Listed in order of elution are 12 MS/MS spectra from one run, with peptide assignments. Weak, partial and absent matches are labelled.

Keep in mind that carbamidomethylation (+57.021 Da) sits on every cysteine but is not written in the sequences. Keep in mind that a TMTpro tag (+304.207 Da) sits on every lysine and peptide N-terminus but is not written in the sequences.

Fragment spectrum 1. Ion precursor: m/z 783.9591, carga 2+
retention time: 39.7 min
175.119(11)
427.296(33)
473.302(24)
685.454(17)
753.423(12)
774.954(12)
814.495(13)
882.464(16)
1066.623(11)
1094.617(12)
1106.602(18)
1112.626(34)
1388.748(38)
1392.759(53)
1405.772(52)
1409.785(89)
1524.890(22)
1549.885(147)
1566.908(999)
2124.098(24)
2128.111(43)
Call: no confident match

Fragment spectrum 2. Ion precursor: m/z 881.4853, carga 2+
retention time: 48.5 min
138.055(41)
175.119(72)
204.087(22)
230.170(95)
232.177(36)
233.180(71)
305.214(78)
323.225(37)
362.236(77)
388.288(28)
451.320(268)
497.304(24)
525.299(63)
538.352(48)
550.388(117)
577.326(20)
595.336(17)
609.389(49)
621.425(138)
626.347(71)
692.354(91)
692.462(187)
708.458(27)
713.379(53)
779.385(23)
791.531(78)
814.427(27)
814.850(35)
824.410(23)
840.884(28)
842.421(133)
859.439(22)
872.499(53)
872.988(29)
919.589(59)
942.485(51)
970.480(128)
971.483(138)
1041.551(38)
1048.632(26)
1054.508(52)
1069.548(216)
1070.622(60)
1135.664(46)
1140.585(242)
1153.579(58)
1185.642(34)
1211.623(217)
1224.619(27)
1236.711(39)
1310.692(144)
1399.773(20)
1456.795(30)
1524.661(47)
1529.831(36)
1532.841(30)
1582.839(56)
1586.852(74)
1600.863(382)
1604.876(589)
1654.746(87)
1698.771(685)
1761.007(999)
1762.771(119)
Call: GTNN[Deamidated]SFQVASK, 0.90
Elemental formula: C64[13C]14H126N16[15N]4O25
Protein match: cGMP-dependent 3',5'-cyclic phosphodiesterase (Pde2a, Q01062)
Residues: 690-700
Species: Rattus norvegicus
Annotation: 451.320 [y1], 538.352 [y2], 609.389 [y3], 708.458 [y4], 1070.622 [y7], 1185.642 [y8], 362.236 [b1], 577.326 [b3], 692.354 [b4], 779.385 [b5], 1054.508 [b7], 1153.579 [b8], 1224.619 [b9], 305.214 [cleaved tag]

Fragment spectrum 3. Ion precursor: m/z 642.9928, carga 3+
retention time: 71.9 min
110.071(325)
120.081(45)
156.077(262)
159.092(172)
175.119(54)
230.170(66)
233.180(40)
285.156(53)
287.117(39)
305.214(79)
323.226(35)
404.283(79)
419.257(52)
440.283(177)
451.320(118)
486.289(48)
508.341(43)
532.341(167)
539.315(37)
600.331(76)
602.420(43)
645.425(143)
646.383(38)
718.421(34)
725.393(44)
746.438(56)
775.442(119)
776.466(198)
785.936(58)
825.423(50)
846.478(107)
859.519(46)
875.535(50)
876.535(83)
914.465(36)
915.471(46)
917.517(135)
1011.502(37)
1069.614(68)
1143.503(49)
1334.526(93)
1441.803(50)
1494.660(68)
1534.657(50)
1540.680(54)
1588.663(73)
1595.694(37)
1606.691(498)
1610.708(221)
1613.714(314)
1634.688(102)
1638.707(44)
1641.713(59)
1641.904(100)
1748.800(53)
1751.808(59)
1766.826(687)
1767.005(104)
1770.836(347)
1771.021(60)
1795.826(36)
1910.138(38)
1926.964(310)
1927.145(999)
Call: no reliable match

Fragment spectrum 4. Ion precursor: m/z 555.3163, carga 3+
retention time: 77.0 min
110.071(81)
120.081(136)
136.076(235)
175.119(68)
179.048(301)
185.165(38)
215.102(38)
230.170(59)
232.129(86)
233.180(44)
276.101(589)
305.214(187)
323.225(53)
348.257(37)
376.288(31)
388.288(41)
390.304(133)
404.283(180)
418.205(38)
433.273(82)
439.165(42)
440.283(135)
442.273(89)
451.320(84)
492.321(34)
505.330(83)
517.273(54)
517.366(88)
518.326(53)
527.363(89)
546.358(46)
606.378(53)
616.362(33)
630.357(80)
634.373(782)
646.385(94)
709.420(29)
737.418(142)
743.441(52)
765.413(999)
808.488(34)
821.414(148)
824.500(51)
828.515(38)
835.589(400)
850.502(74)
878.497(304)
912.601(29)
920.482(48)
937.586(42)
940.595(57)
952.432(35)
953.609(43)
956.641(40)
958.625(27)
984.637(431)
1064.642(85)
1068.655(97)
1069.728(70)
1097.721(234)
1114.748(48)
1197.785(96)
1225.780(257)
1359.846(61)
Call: QLCDVILVAGDR with an M+1 precursor, 0.80 / something else, 0.20
Annotation: 175.119 [y1], 418.205 [y4], 517.273 [y5], 630.357 [y6], 743.441 [y7], 433.273 [b1], 546.358 [b2], 821.414 [b4], 920.482 [b5], 824.500 [y8-H2O], 305.214 [cleaved tag]

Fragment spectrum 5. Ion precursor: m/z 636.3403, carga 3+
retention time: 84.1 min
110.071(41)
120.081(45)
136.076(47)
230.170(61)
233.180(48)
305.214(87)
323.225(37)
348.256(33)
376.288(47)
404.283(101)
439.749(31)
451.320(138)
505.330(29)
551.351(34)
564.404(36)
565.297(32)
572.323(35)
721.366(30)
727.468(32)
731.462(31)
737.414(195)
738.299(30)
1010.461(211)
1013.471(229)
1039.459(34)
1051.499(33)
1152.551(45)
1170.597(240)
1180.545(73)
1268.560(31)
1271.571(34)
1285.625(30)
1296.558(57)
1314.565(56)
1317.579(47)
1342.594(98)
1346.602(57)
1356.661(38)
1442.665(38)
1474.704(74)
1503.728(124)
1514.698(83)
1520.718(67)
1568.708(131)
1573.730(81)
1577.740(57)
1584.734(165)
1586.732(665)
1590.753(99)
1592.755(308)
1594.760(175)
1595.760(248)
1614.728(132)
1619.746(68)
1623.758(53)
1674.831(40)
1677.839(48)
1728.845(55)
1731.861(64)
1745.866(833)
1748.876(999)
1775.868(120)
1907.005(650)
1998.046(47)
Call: VFADYEEYIK plus a sodium ion in place of a proton (+21.982 Da), site not determined, 0.90
Protein match: Glycogen phosphorylase, muscle form (Pygm, P09812)
Residues: 774-783
Species: Rattus norvegicus
Annotation: 451.320 [y1], 564.404 [y2], 727.468 [y3], 439.749 [y4^2], 1170.597 [y6], 1285.625 [y7], 1356.661 [y8], 1503.728 [y9], 404.283 [b1], 551.351 [b2], 737.414 [b4], 1180.545 [b7], 376.288 [a1], 1152.551 [a7], 1907.005 [precursor], 120.081 [immonium F], 136.076 [immonium Y], 305.214 [cleaved tag]

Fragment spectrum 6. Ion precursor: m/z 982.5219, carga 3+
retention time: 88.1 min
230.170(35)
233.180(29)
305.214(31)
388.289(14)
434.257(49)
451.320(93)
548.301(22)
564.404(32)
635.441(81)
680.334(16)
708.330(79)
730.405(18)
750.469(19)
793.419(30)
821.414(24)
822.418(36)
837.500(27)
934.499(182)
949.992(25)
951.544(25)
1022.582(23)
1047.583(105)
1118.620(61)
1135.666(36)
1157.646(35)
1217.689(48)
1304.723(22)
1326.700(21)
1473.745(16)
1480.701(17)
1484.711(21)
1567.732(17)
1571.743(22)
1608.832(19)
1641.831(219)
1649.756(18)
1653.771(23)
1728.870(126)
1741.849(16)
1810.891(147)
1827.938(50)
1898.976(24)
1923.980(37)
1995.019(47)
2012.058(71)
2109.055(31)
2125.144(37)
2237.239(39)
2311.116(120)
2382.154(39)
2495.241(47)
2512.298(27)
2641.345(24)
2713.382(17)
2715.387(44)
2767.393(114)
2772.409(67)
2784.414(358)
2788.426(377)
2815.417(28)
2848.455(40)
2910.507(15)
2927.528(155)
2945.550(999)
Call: ENCLILAVSPANSDLANSDALK, carrying a sodium ion in place of a proton (+21.982 Da) at an undetermined site, 0.90
Protein match: Dynamin-1 (Dnm1, P21575)
Residues: 167-188
Species: Rattus norvegicus
Annotation: 451.320 [y1], 564.404 [y2], 635.441 [y3], 750.469 [y4], 837.500 [y5], 951.544 [y6], 1022.582 [y7], 1135.666 [y8], 1473.745 [y11], 1641.831 [y13], 1728.870 [y14], 1827.938 [y15], 1898.976 [y16], 949.992 [y16^2], 2012.058 [y17], 2125.144 [y18], 2512.298 [y21], 434.257 [b1], 548.301 [b2], 708.330 [b3], 821.414 [b4], 934.499 [b5], 1047.583 [b6], 1118.620 [b7], 1217.689 [b8], 1304.723 [b9], 1810.891 [b14], 1923.980 [b15], 1995.019 [b16], 2109.055 [b17], 2311.116 [b19], 2382.154 [b20], 2495.241 [b21], 680.334 [a3], 793.419 [a4], 2945.550 [precursor], 305.214 [cleaved tag]

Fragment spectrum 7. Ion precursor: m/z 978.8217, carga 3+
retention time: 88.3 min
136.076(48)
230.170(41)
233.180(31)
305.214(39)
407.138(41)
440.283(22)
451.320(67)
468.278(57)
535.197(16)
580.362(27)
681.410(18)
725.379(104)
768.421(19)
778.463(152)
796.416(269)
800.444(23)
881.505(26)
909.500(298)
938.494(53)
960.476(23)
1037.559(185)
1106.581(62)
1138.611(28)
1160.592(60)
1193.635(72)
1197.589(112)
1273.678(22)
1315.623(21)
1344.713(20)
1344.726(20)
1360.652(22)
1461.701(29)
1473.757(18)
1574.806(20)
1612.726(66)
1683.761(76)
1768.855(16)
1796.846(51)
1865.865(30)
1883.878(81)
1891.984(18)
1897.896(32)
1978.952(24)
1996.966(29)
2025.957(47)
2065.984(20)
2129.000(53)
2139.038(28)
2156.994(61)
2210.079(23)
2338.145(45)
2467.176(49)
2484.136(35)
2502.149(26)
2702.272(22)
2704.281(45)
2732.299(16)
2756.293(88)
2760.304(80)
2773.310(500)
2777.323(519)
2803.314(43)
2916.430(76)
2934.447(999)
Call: YEQAIQCYTEAISLCPTEK, carrying a sodium ion in place of a proton (+21.982 Da) at an undetermined site, 0.90
Annotation: 451.320 [y1], 580.362 [y2], 681.410 [y3], 778.463 [y4], 938.494 [y5], 1138.611 [y7], 1473.757 [y10], 1574.806 [y11], 1897.896 [y13], 2025.957 [y14], 2139.038 [y15], 2210.079 [y16], 2338.145 [y17], 2467.176 [y18], 468.278 [b1], 725.379 [b3], 796.416 [b4], 909.500 [b5], 1037.559 [b6], 1197.589 [b7], 1360.652 [b8], 1461.701 [b9], 1612.726 [b10], 1683.761 [b11], 1796.846 [b12], 1883.878 [b13], 1996.966 [b14], 2156.994 [b15], 2484.136 [b18], 1865.865 [b13-H2O], 1978.952 [b14-H2O], 440.283 [a1], 768.421 [a4], 881.505 [a5], 1768.855 [a12], 2129.000 [a15], 2934.447 [precursor], 136.076 [immonium Y], 305.214 [cleaved tag]

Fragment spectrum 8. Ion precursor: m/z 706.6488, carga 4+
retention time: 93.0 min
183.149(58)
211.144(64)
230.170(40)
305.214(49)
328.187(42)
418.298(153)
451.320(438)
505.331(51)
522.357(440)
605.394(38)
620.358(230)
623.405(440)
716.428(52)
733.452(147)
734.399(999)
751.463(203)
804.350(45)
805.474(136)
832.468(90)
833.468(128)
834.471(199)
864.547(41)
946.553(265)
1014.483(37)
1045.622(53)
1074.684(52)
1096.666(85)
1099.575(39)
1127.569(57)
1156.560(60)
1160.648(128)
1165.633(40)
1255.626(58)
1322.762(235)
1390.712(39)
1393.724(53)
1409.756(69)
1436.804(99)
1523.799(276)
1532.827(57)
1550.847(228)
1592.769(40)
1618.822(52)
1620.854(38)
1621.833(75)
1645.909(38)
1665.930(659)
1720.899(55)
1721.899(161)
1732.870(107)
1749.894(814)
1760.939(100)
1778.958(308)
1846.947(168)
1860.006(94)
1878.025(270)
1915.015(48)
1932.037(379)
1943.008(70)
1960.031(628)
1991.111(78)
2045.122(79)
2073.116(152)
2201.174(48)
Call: ISDNVLVDINNPEPLIQTAK plus a sodium ion in place of a proton (+21.982 Da), site not determined, 0.90
Annotation: 451.320 [y1], 522.357 [y2], 623.405 [y3], 751.463 [y4], 864.547 [y5], 1074.684 [y7], 1322.762 [y9], 1436.804 [y10], 1550.847 [y11], 832.468 [y12^2], 1778.958 [y13], 1878.025 [y14], 1991.111 [y15], 418.298 [b1], 505.331 [b2], 620.358 [b3], 734.399 [b4], 833.468 [b5], 946.553 [b6], 1045.622 [b7], 1160.648 [b8], 1749.894 [b13], 1846.947 [b14], 1960.031 [b15], 2073.116 [b16], 2201.174 [b17], 605.394 [y3-H2O], 733.452 [y4-H2O], 1532.827 [y11-H2O], 1645.909 [y12-H2O], 1760.939 [y13-H2O], 1860.006 [y14-H2O], 1732.870 [b13-NH3], 1943.008 [b15-NH3], 805.474 [a5], 1721.899 [a13], 1932.037 [a15], 2045.122 [a16], 183.149 [internal PL-CO], 211.144 [internal PL], 328.187 [internal LVD], 305.214 [cleaved tag]

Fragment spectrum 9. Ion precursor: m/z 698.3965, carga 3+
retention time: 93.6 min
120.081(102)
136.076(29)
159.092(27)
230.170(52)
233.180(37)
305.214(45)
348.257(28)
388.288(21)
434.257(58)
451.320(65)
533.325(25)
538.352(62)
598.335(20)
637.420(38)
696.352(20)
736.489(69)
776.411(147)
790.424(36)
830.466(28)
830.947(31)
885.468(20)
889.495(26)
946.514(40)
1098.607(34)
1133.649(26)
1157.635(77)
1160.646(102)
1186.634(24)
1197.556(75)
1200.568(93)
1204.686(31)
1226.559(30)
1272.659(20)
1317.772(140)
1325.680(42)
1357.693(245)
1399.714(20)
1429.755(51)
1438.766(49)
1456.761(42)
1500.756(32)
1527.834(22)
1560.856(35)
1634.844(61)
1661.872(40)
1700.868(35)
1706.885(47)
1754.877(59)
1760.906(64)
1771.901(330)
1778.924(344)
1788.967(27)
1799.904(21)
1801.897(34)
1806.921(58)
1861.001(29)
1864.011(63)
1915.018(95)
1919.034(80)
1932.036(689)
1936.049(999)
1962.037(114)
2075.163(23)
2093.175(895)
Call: EVQDLAFLDVVSK with a sodium ion in place of a proton (+21.982 Da); the site is not settled, 0.90
Protein match: Rap1 GTPase-GDP dissociation stimulator 1 (Rap1gds1, A0A0G2K1D2)
Residues: 571-583
Species: Rattus norvegicus
Annotation: 451.320 [y1], 538.352 [y2], 637.420 [y3], 736.489 [y4], 1133.649 [y7], 1204.686 [y8], 1317.772 [y9], 1560.856 [y11], 830.466 [y12^2], 434.257 [b1], 533.325 [b2], 776.411 [b4], 889.495 [b5], 1357.693 [b9], 1456.761 [b10], 2093.175 [precursor], 120.081 [immonium F], 305.214 [cleaved tag]

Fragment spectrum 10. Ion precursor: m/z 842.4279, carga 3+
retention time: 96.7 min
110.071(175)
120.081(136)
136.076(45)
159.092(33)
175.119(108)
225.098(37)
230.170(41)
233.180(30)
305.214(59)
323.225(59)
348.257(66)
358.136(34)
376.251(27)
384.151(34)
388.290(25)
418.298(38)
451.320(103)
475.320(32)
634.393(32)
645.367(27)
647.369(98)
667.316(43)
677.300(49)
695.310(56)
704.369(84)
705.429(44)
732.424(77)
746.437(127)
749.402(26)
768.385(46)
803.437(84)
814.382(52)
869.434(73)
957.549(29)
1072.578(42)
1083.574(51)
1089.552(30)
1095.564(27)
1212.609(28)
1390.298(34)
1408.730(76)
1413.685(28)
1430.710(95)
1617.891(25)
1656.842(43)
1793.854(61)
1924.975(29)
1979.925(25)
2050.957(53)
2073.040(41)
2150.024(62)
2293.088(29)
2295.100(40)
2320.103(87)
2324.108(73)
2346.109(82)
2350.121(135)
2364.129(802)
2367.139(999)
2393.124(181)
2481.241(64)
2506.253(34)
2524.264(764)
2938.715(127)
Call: AVAGEFSEPVTLETPAFMFR with a sodium ion in place of a proton (+21.982 Da) (unlocalised), 0.90
Protein match: Fibronectin type III and SPRY domain-containing protein 1 (Fsd1, A0A9K3Y875)
Residues: 252-271
Species: Rattus norvegicus
Annotation: 175.119 [y1], 768.385 [y6], 869.434 [y7], 1212.609 [y10], 1408.730 [y12], 1793.854 [y15], 1979.925 [y17], 2050.957 [y18], 2150.024 [y19], 376.251 [b1], 475.320 [b2], 732.424 [b5], 1656.842 [b13], 2073.040 [b17], 348.257 [a1], 120.081 [immonium F], 305.214 [cleaved tag]

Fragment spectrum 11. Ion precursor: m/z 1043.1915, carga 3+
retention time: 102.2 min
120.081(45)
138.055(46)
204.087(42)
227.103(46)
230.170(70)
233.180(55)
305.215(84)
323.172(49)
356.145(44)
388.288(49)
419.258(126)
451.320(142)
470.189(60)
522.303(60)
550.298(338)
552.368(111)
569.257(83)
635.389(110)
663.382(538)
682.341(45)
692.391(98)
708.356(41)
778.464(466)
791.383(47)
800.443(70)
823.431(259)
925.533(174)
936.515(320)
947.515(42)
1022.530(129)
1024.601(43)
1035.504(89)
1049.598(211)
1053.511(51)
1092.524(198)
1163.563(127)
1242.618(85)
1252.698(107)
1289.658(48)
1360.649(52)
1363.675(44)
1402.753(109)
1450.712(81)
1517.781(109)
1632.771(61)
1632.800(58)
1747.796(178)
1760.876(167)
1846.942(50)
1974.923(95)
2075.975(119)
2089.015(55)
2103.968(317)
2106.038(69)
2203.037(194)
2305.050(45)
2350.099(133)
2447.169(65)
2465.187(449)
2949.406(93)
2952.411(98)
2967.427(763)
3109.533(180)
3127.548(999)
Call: NMIPFDQMTIDDLNEVFPETK with a sodium ion in place of a proton (+21.982 Da) (unlocalised), 0.90
Protein match: ATP synthase peripheral stalk subunit d, mitochondrial (Atp5pd, P31399)
Residues: 124-144
Species: Rattus norvegicus
Annotation: 451.320 [y1], 552.368 [y2], 778.464 [y4], 925.533 [y5], 1024.601 [y6], 1517.781 [y10], 1632.800 [y11], 1846.942 [y13], 2106.038 [y15], 2465.187 [y18], 419.258 [b1], 550.298 [b2], 663.382 [b3], 1022.530 [b6], 1747.796 [b12], 1974.923 [b14], 2103.968 [b15], 2203.037 [b16], 2350.099 [b17], 2447.169 [b18], 2089.015 [y15-NH3], 522.303 [a2], 635.389 [a3], 2075.975 [a15], 3127.548 [precursor], 227.103 [internal PE], 120.081 [immonium F], 305.215 [cleaved tag]

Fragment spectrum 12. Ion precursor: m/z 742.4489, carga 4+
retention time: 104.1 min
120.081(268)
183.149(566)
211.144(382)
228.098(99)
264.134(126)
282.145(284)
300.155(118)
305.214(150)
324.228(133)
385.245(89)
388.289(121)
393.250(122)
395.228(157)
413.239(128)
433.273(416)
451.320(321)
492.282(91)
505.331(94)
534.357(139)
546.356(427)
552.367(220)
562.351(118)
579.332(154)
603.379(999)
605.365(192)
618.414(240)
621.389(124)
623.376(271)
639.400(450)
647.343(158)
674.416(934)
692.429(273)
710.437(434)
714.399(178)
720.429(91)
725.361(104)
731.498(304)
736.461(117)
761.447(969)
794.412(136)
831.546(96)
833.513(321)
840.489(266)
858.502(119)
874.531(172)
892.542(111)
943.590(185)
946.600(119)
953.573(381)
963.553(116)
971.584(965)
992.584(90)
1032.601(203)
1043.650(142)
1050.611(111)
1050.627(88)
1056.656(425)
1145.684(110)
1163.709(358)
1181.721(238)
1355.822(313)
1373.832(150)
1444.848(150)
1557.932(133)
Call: no confident match

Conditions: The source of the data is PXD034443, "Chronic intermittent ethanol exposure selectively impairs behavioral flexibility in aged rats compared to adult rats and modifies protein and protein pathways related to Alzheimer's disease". The sample was obtained from Rattus norvegicus. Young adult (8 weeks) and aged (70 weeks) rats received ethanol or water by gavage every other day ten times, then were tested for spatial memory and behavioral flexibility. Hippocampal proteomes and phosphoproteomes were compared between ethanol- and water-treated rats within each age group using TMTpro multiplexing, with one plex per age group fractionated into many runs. The sample: material: hippocampus; time: aged (70 weeks old at start); tmt mix: ethanol gavage and water gavage rats; fraction: 2. Enzyme used for proteolysis: trypsin. Instrument | Q Exactive HF.